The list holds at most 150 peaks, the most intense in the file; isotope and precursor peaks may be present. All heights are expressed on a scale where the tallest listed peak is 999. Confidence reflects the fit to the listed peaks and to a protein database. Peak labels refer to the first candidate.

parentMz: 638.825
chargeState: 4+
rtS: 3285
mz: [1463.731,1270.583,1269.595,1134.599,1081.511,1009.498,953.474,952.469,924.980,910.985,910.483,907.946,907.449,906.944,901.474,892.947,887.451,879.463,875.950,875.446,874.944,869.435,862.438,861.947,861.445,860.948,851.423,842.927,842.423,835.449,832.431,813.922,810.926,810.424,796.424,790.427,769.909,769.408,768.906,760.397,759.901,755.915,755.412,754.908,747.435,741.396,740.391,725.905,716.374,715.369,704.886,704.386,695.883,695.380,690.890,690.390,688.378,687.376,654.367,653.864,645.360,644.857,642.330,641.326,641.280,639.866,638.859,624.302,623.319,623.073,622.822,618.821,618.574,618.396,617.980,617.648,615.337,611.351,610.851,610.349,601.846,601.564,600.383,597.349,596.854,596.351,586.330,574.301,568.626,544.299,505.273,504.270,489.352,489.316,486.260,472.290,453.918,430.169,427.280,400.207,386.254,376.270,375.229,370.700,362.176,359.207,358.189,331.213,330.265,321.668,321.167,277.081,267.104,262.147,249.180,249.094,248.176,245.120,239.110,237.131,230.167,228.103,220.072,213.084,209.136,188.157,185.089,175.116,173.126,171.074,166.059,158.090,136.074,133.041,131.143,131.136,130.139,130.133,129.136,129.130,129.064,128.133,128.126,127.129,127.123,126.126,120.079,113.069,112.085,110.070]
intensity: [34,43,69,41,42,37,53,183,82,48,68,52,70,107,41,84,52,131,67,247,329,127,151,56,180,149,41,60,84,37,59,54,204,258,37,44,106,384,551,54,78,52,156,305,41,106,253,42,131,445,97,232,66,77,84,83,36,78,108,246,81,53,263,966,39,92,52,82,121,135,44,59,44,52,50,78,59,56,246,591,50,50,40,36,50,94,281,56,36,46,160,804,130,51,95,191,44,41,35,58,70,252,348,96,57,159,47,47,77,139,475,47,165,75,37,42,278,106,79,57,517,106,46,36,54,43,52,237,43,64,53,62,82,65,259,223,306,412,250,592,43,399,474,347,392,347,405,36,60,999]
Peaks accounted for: 110.070 (imm(H)), 641.326 (y5), 504.270 (y4), 129.130 (tag reporter), 610.349 (b6++), 768.906 (b9++), 230.167 (whole tag), 321.167 (y5++), 128.126 (tag reporter), 715.369 (b4), 130.133 (tag reporter), 120.079 (imm(F)), 128.133 (tag reporter), 127.123 (tag reporter), 769.408 (b9++ 13C), 375.229 (y3), 126.126 (tag reporter), 127.129 (tag reporter), 130.139 (tag reporter), 586.330 (b3), 642.330 (y5 13C), 131.143 (tag reporter), 740.391 (y6), 129.136 (tag reporter), 653.864 (b7++), 610.851 (b6++ 13C), 175.116 (y1), 704.386 (b8++), 131.136 (tag reporter), 472.290 (b2), 952.469 (y8-CH4SO), 267.104 (int HE), 505.273 (y4 13C), 359.207 (b1), 862.438 (b5), 321.668 (y5++ 13C), 716.374 (b4 13C), 869.435 (y7), 623.319 (y5-H2O), 654.367 (b7++ 13C), 906.944 (b11++), 741.396 (y6 13C), 769.909 (b9++ 13C2), 245.120 (y2-NH3), 704.886 (b8++ 13C), 370.700 (y6++), 486.260 (y4-H2O), 842.423 (b10++), 624.302 (y5-NH3), 645.360 (b7-H2O++ 13C), 239.110 (int HE-CO), 687.376 (a4), 759.901 (b9-H2O++), 695.380 (b8-H2O++), 262.147 (y2), 907.449 (b11++ 13C), 1269.595 (y11-CH4SO), 695.883 (b8-H2O++ 13C), 158.090 (y1-NH3), 842.927 (b10++ 13C), 112.085 (imm(R-NH3)), 237.131 (int VH), 611.351 (b6++ 13C2), 209.136 (int VH-CO), 760.397 (b9-H2O++ 13C), 644.857 (b7-H2O++), 953.474 (y8-CH4SO 13C), 907.946 (b11++ 13C2), 331.213 (a1), 277.081 (int EM(ox)), 622.822 (precursor-CH4SO++++), 249.094 (int HE-H2O), 1081.511 (y9-CH4SO), 851.423 (y7-H2O), 688.378 (a4 13C)
Possible identities: {"(tmt)-ELNEFK(tmt)STEM(ox)EVHELSR": 0.99}
PTMs: a TMT 6/10/11-plex tag on the N-terminus, a TMT 6/10/11-plex tag on K6 and oxidation on M10; Molecular formula: C104[13C]8H180N26[15N]2O37S; Share of listed intensity explained: 73%; Taxon: Mus musculus

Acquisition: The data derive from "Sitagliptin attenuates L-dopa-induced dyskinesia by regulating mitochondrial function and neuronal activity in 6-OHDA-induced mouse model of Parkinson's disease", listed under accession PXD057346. Material from Mus musculus was analysed. Conditions of this sample: run type: fraction series; material: striatum; mixed conditions: vehicle + L-dopa and sitagliptin + L-dopa; fraction: fraction 11. Proteolysis: trypsin. The measurements used Orbitrap Exploris 240 as the mass spectrometer and HCD for fragmentation.